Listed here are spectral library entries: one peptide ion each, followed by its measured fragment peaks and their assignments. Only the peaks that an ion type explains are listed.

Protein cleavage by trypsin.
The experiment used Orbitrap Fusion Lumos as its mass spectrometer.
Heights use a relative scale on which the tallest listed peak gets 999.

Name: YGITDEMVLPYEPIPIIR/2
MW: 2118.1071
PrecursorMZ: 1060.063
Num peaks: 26
175.12 82 y(1)
183.15 40 int LP-CO
211.14 41 int LP
215.14 24 int IT
217.08 29 int TD
221.09 33 b(2)
293.11 24 int YE
346.13 40 int TDE
376.12 30 int DEM
390.17 24 int PYE
475.19 23 int DEMV
477.17 32 int TDEM
481.31 52 y(4)-NH3
498.34 75 y(4)
600.30 42 int PYEPI
661.29 32 b(6)-H2O
708.48 183 y(6)
837.52 35 y(7)
1000.59 40 y(8)
1097.64 999 y(9)
1210.72 402 y(10)
1309.79 162 y(11)
1440.83 108 y(12)
1569.88 41 y(13)
1684.91 39 y(14)
1785.96 27 y(15)
How sure: 99%

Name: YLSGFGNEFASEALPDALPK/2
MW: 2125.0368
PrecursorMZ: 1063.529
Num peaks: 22
201.12 62 int LS
213.09 133 int PD
226.16 180 y(2)-H2O
244.17 999 y(2)
249.16 337 a(2)
277.16 155 b(2)
284.13 370 int PDA
288.12 70 int ASE
292.13 132 int SGF
349.15 54 int SGFG
357.25 125 y(3)
359.16 59 int ASEA
397.21 273 int ALPD
428.29 204 y(4)
640.37 852 y(6)
753.46 117 y(7)
824.49 104 y(8)
953.53 73 y(9)
1040.57 266 y(10)
1111.61 260 y(11)
1258.67 192 y(12)
1558.79 55 y(15)
How sure: 99%

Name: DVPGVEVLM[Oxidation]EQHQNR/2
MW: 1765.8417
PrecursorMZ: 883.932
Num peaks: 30
155.08 387 int PG
175.12 195 y(1)
187.11 299 a(2)
229.12 117 int VE
254.15 447 int VPG
289.16 116 y(2)
369.18 157 b(4)
383.19 798 int PGVE
417.22 217 y(3)
482.26 338 int PGVEV
554.28 313 y(4)
595.34 154 int PGVEVL
665.31 108 y(5)-NH3
682.34 320 y(5)
728.36 110 y(12)++
744.88 727 y(13)-CH4SO++
767.88 114 y(13)-H2O++
768.37 103 y(13)-NH3++
776.88 999 y(13)++
811.38 385 y(6)
894.42 645 y(7)-CH4SO
958.42 371 y(7)
1007.50 758 y(8)-CH4SO
1071.50 480 y(8)
1106.57 490 y(9)-CH4SO
1170.56 348 y(9)
1235.62 584 y(10)-CH4SO
1299.62 385 y(10)
1391.71 179 y(12)-CH4SO
1488.75 199 y(13)-CH4SO
How sure: 99%